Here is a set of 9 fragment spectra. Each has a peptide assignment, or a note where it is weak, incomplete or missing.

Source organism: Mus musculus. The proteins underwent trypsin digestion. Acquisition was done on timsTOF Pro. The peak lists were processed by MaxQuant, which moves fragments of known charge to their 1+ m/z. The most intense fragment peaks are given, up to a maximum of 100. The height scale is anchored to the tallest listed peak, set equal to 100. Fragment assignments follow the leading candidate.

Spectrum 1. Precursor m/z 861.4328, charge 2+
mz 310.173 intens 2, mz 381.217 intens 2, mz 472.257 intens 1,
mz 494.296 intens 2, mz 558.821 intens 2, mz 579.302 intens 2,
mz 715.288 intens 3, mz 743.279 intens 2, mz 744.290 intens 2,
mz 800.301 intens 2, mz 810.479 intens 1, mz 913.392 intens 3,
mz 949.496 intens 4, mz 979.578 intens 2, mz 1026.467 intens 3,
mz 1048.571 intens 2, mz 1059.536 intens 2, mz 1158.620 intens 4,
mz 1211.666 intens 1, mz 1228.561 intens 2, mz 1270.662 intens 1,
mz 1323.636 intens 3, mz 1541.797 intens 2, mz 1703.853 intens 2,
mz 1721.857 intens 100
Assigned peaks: y2 = 310.173; y4 = 494.296; y10²⁺ = 558.821; a6 = 715.288; b6 = 743.279; b7 = 800.301; b8 = 913.392; y9 = 979.578; b9 = 1026.467; b11 = 1228.561; b12-H2O = 1323.636; parent = 1721.857
Sequence: C(+39.99)VFSEHGLLTTLAYK - moderate, 70%

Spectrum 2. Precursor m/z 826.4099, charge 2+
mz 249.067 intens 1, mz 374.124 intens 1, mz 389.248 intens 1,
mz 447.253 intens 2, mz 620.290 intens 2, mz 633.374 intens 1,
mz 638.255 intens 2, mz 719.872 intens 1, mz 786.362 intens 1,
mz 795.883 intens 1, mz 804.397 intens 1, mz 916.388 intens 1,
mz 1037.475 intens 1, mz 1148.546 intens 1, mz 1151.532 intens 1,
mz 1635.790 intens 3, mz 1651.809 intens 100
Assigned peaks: y3 = 389.248; b5 = 638.255; b9 = 1037.475; y10-NH3 = 1148.546; parent = 1651.809
Sequence: MQQVEASLQPETLR + a sodium ion in place of a proton (+21.982 Da) (site open) - low, 40%

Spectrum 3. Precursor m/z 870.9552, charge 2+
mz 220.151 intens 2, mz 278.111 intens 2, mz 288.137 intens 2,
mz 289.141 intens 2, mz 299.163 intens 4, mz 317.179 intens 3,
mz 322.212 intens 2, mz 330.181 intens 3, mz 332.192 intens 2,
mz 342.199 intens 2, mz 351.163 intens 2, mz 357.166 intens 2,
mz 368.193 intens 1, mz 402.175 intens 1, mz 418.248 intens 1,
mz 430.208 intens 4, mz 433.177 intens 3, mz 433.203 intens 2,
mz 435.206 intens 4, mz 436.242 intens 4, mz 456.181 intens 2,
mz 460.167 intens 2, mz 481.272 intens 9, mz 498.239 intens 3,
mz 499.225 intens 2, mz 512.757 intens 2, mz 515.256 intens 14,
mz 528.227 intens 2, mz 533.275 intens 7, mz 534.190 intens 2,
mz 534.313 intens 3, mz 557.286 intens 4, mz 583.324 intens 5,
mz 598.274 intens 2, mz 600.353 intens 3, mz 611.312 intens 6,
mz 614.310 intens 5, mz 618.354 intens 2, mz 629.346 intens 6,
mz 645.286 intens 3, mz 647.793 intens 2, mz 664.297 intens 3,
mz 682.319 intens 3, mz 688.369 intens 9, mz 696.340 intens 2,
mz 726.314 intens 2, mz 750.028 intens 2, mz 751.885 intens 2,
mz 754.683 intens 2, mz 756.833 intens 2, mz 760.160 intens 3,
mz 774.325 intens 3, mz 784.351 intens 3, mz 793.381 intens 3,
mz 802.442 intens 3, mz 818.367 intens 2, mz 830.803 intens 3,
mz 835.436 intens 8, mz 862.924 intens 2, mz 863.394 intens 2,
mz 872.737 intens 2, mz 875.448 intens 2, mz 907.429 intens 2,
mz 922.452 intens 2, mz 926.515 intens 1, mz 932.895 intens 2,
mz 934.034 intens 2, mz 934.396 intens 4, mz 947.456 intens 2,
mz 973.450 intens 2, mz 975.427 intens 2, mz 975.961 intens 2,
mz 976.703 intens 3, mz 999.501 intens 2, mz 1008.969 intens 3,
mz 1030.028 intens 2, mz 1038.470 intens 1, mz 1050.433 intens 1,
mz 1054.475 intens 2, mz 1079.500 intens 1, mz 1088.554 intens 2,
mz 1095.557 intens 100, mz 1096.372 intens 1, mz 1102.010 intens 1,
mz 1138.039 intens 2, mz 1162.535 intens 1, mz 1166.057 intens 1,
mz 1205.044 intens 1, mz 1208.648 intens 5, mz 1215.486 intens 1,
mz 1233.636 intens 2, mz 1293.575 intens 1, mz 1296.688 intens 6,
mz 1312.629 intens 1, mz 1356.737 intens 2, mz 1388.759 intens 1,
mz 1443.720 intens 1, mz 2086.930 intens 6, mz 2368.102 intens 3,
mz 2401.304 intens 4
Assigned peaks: -
Sequence: no confident match

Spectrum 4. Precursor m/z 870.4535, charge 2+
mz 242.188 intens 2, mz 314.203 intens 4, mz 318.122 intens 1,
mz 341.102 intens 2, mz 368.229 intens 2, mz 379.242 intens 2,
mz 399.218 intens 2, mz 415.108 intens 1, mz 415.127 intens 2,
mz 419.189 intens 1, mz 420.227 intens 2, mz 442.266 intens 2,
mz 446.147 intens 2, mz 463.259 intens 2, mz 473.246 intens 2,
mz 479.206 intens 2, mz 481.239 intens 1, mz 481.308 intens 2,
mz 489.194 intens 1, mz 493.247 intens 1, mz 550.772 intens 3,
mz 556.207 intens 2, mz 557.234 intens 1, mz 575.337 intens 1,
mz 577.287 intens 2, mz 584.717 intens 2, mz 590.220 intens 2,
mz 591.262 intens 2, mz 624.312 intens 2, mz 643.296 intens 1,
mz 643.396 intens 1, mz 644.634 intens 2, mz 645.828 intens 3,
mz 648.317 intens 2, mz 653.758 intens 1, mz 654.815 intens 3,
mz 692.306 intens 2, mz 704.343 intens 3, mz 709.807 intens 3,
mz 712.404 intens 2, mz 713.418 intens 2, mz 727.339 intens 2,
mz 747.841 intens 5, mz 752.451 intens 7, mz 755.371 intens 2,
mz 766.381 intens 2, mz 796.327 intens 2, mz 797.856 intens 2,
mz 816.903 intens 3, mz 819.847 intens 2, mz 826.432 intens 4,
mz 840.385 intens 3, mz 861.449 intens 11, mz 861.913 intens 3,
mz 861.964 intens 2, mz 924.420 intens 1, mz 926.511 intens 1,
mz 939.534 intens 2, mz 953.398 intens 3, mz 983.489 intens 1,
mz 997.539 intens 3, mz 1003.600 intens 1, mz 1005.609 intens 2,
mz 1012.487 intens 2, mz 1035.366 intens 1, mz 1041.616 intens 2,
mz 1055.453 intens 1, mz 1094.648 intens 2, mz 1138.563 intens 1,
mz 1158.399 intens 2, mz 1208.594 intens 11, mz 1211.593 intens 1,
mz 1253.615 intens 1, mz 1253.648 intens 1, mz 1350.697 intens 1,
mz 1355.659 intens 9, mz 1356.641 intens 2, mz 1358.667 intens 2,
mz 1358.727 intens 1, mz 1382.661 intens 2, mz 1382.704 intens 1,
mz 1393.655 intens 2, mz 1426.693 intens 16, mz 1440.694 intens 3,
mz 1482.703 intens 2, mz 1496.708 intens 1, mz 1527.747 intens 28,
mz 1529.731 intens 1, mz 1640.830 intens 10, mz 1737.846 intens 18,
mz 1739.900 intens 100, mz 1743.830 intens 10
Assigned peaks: y2-H2O = 242.188; b3 = 314.203; y5 = 575.337; y6 = 712.404; b7-NH3 = 727.339; y14-H2O²⁺ = 755.371; y7 = 826.432; parent-H2O²⁺ = 861.449; y8 = 939.534; y11 = 1208.594; y12 = 1355.659; b13 = 1393.655; y13 = 1426.693; y14 = 1527.747; y15 = 1640.830; parent = 1739.900
Sequence: VITAFN(-17.03)DGLNHLDSLK - moderate, 70%

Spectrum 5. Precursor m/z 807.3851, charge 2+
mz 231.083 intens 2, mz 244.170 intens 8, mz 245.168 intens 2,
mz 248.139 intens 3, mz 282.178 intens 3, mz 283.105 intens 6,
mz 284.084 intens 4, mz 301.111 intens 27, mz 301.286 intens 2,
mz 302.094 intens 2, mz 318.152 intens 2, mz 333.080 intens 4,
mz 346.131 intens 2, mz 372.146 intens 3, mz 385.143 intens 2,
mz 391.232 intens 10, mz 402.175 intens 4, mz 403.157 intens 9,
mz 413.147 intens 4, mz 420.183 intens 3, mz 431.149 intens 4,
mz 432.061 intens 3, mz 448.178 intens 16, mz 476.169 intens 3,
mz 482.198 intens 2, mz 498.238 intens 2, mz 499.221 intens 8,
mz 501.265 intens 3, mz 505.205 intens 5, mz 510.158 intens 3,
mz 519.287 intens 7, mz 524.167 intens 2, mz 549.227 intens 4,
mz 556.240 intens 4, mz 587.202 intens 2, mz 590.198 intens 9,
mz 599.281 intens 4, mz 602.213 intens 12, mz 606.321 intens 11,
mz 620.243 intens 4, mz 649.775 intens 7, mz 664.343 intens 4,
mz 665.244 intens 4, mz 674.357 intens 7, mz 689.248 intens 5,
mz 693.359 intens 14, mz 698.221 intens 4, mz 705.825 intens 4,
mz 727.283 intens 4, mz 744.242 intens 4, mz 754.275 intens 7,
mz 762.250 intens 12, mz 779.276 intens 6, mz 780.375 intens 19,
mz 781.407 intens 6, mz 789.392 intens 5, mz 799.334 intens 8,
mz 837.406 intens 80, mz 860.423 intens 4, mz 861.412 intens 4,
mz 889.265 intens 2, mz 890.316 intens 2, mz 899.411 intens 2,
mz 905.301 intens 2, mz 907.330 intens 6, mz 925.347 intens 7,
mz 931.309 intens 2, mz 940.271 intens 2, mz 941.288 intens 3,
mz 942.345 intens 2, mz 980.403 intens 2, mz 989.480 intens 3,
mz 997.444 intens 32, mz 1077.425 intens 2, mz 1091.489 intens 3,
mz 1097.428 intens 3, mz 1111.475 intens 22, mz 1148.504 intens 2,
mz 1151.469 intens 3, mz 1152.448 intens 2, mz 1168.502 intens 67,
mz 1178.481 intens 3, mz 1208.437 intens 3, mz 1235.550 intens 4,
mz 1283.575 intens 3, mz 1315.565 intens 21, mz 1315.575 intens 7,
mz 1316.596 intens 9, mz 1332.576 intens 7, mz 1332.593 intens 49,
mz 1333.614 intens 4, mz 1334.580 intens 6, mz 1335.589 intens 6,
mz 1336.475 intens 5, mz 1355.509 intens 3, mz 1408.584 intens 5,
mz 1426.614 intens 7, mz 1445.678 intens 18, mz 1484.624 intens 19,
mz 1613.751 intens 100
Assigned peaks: b3 = 282.178; y6 = 674.357; y7 = 789.392; y8 = 860.423; y10 = 1148.504; y11 = 1235.550; y12-NH3 = 1315.565; y12 = 1332.593; y13 = 1445.678
Sequence: PAIPSC(+57.02)QADSGLQNR - moderate, 75%

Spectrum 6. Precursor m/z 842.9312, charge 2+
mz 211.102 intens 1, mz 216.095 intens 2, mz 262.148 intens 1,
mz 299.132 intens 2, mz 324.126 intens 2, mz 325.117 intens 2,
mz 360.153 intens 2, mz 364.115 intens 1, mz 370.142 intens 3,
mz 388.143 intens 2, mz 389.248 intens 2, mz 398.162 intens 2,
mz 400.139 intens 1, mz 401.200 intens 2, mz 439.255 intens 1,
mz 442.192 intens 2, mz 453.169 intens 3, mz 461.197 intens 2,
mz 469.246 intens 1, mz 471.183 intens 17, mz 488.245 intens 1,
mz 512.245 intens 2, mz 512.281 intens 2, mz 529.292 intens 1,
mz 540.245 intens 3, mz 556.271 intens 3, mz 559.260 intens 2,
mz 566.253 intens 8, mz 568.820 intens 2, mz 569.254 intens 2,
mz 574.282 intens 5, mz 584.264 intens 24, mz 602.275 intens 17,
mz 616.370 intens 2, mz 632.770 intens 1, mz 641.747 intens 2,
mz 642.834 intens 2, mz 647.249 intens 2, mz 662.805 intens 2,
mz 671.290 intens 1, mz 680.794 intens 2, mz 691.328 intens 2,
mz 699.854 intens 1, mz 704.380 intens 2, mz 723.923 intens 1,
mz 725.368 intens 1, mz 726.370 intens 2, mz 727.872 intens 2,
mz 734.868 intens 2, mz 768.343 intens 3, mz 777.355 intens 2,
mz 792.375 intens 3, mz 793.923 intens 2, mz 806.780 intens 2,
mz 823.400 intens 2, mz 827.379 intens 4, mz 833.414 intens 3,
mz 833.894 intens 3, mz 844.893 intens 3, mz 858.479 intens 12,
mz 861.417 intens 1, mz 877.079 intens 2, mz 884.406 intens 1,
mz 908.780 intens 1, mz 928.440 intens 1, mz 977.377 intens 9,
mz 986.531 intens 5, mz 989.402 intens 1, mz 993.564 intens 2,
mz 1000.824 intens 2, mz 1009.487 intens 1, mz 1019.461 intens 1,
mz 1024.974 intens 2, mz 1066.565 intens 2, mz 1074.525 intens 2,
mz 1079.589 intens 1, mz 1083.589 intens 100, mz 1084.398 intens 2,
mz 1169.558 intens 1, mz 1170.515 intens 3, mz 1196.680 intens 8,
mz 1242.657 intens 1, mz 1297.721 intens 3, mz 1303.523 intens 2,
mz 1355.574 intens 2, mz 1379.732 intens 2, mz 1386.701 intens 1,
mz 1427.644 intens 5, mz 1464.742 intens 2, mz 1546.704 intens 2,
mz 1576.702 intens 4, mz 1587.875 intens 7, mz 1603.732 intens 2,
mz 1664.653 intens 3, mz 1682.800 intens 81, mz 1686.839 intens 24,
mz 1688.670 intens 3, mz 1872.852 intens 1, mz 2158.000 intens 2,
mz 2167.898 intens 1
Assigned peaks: int SGA = 216.095; b5-H2O = 370.142; b5 = 388.143; y3 = 389.248; b6-H2O = 471.183; a7 = 574.282; b7-H2O = 584.264; b7 = 602.275; y5 = 616.370; y15-H2O²⁺ = 704.380; b10 = 827.379; y8 = 858.479; b11 = 884.406; y10 = 986.531; y11-NH3 = 1066.565; y11 = 1083.589; y12 = 1196.680; y13 = 1297.721
Sequence: N(+0.98)GSGATLPGAGANVQTLR - high, 90%
Formula: C69H117N23O26
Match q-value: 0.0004
Protein: Sulfhydryl oxidase 1 (Qsox1, Q8BND5)
Order not shown by the fragments: N1-A5, G9-A10, A12-N13, V14-Q15, T16-R18

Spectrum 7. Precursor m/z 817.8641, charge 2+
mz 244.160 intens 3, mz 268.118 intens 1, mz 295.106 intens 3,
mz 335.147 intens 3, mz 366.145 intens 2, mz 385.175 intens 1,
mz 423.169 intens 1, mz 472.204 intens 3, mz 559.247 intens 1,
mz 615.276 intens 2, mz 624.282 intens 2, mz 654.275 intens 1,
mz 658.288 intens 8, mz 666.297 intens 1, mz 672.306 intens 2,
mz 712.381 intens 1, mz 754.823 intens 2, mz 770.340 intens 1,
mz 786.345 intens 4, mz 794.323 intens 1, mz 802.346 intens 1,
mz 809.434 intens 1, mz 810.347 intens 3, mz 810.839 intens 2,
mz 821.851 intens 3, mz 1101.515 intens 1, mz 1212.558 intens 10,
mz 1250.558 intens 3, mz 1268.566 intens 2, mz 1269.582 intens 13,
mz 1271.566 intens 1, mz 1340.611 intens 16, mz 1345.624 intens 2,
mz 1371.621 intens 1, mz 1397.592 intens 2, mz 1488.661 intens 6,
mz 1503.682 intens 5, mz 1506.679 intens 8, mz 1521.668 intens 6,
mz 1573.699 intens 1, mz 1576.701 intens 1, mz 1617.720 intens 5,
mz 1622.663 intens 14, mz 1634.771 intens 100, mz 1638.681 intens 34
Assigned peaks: b2 = 295.106; y2 = 335.147; b3 = 366.145; int GPTE = 385.175; b4 = 423.169; y3 = 472.204; y4 = 658.288; y5 = 786.345; y9 = 1212.558; y10 = 1269.582; y11 = 1340.611; y12 = 1503.682
Sequence: MYAGPTEVQWHC(+57.02)R - very high, 99%
Formula: C71H103N21O20S2
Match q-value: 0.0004
Protein: Bifunctional 3'-phosphoadenosine 5'-phosphosulfate synthase 1 (Papss1, Q60967)
Order not shown by the fragments: P5-V8, C12-R13

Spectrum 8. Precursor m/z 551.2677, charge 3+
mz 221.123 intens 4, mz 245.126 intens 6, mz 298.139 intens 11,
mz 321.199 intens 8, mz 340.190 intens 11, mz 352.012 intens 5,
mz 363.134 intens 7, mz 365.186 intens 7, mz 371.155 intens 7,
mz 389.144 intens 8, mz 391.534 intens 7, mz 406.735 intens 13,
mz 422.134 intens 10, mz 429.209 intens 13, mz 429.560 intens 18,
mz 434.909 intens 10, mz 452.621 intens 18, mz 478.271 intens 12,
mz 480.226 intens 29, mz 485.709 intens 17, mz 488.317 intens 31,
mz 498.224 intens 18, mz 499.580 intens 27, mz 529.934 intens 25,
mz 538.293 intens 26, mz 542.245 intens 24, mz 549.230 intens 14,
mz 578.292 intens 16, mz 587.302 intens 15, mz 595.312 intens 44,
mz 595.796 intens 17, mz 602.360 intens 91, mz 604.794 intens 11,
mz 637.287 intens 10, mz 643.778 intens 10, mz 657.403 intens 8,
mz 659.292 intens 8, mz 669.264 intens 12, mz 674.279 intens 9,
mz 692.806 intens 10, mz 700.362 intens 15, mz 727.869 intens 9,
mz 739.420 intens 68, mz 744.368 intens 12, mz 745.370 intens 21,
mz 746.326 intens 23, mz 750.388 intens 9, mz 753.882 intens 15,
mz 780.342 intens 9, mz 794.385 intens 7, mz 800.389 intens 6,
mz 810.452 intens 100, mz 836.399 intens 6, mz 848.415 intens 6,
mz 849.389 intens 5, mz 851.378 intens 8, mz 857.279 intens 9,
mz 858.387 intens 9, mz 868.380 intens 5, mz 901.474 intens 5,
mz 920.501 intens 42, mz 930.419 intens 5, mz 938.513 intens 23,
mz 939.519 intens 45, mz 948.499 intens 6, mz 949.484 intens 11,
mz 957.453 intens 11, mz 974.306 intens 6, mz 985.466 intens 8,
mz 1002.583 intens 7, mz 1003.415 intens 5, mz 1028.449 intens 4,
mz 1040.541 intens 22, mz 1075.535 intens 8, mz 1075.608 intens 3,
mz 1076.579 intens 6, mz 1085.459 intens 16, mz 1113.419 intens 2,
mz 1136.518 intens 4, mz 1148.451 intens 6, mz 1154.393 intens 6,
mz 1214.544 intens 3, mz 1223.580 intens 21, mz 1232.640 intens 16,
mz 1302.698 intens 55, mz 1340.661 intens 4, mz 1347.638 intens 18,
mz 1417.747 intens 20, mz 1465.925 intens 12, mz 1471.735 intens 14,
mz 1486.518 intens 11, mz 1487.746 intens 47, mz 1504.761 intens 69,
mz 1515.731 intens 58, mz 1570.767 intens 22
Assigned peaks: y2-NH3 = 245.126; y4 = 488.317; parent-CH4SO³⁺ = 529.934; y9²⁺ = 538.293; y10²⁺ = 595.312; y5 = 602.360; y12-H2O²⁺ = 700.362; y6 = 739.420; y13-NH3²⁺ = 744.368; y7 = 810.452; b8-CH4SO = 849.389; y8-H2O = 920.501; y8 = 938.513; y11 = 1302.698; y13-NH3 = 1487.746; y13 = 1504.761
Sequence: M(+15.99)SDLNHQAHNLLSR - very high, 99%
Formula: C67H110N24O23S
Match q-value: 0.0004
Protein: Lysosomal alpha-mannosidase (Man2b1, O09159)
Order not shown by the fragments: S2-D3, L11-R14

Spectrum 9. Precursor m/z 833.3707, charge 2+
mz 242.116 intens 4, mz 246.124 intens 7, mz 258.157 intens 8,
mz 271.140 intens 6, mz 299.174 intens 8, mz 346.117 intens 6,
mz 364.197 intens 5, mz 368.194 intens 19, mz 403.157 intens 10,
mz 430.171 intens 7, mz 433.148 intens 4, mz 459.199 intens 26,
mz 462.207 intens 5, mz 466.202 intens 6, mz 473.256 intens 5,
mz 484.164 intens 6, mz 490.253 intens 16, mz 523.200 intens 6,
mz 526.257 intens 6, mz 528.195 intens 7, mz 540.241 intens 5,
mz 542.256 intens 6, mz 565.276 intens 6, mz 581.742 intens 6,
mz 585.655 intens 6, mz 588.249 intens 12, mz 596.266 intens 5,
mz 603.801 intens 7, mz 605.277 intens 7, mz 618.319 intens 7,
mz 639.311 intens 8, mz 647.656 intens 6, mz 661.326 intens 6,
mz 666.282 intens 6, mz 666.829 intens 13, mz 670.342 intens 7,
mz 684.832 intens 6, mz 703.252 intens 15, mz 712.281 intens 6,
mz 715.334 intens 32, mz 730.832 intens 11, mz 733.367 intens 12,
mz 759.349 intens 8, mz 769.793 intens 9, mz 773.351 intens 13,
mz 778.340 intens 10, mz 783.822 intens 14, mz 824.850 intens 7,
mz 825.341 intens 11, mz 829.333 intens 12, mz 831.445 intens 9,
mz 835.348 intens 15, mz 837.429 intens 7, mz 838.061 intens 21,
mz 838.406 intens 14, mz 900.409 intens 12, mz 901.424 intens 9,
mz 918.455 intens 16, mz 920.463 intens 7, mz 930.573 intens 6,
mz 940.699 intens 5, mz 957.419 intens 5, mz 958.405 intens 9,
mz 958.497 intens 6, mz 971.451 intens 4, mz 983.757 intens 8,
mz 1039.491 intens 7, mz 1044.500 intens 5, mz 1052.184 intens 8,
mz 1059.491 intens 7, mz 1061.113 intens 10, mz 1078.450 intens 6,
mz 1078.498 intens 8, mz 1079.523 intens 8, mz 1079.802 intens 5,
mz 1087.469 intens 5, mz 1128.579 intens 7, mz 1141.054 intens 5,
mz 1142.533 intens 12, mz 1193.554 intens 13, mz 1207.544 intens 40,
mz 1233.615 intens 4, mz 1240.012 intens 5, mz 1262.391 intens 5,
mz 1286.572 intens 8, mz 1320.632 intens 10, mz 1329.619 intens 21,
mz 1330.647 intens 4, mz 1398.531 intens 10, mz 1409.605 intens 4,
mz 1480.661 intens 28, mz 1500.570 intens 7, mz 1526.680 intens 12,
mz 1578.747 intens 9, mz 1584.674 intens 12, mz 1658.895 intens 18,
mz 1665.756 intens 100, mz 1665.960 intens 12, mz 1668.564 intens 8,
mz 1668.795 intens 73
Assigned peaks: b3 = 346.117; b4 = 459.199; y4 = 490.253; b5 = 588.249; y5 = 618.319; y6-NH3 = 715.334; parent-NH3²⁺ = 824.850; y7 = 831.445; y8-NH3 = 901.424; y8 = 918.455; y9 = 1078.498; y10 = 1207.544; y11 = 1320.632; y12 = 1480.661
Sequence: NAC(+57.02)IEC(+57.02)SVNQN(+0.98)SIR - moderate, 70%; else NAC(+57.02)IEC(+57.02)SVNQ(+0.98)NSIR - very low, 15%; else NAC(+57.02)IEC(+57.02)SVN(+0.98)QNSIR - very low, 5%
Protein: Ataxin-10 (Atxn10, P28658)